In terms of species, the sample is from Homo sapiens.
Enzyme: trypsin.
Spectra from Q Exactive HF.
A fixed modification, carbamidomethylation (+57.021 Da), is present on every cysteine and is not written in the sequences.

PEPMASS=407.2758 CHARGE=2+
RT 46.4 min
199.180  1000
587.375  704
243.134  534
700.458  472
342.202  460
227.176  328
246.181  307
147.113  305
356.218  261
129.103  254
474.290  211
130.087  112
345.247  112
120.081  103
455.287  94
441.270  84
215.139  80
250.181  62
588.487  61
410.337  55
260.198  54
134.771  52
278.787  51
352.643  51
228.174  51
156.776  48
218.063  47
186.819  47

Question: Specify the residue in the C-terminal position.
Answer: K, that is, lysine.

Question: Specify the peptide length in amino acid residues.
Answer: It has 7 residues.

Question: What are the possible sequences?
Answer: {"ILLEVVK": "good"}

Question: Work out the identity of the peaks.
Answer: {"y1-H2O": 129.103, "y1-NH3": 130.087, "y1": 147.113, "a2": 199.180, "LE-CO internal": 215.139, "b2": 227.176, "LE internal": 243.134, "y2": 246.181, "LEV internal": 342.202, "y3": 345.247, "LLE internal": 356.218, "LEVV internal": 441.270, "LLEV internal": 455.287, "y4": 474.290, "y5": 587.375, "y6": 700.458}

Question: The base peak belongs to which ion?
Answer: m/z 199.180 is labelled a2, which refers to the first 2 residues (IL), charge 1+, minus CO.

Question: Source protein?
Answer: A-kinase anchor protein 9 (AKAP9, Q99996), residues 1734 to 1740 (shared; other genes: 1).